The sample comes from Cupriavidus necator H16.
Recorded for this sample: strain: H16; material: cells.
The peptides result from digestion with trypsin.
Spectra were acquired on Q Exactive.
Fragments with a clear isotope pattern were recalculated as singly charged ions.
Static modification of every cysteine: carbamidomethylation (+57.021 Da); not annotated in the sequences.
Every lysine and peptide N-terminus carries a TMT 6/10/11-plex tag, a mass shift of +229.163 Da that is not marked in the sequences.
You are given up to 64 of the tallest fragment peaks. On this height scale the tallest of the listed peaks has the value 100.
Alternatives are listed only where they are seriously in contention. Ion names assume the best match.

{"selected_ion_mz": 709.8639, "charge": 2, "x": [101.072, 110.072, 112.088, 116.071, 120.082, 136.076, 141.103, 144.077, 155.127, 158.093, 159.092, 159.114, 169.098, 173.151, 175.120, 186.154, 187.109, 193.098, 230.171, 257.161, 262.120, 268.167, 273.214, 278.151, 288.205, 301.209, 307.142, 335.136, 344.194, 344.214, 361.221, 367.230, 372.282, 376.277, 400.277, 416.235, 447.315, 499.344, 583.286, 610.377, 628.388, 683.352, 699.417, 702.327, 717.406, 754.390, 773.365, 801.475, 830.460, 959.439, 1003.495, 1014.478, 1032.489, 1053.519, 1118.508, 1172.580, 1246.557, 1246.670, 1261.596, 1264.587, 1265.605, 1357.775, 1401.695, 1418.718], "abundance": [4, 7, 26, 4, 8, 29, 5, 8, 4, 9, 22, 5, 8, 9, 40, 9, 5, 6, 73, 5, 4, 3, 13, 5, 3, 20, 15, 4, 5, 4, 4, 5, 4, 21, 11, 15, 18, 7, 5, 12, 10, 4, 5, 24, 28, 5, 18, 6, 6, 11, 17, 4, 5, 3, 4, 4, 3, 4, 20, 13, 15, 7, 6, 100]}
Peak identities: 112.088 imm R-NH3 | 158.093 y1-NH3 | 159.092 imm W | 175.120 y1 | 230.171 intact tag | 257.161 y2-NH3 | 273.214 a1 | 301.209 b1 | 344.194 y3-NH3 | 361.221 y3 | 416.235 b2 | 702.327 b5 | 717.406 y6 | 773.365 b6 | 959.439 b7 | 1003.495 y9 | 1118.508 y10 | 1418.718 precursor
Shortlist:
1) ADNGDAWVSVR (0.99)
Mods: only the fixed ones; Elemental formula: C58[13C]4H96N17[15N]O20; Calculated monoisotopic mass: 1417.7153 Da; Mass error: -1.4 ppm; Intensity explained: 55%; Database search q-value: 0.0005; Protein: Chaperone protein DnaK (dnaK, Q0K757); Location: 96-106; Precursor neutral mass: 1417.713 Da; Order taken from the database: N3-D5, S9-V10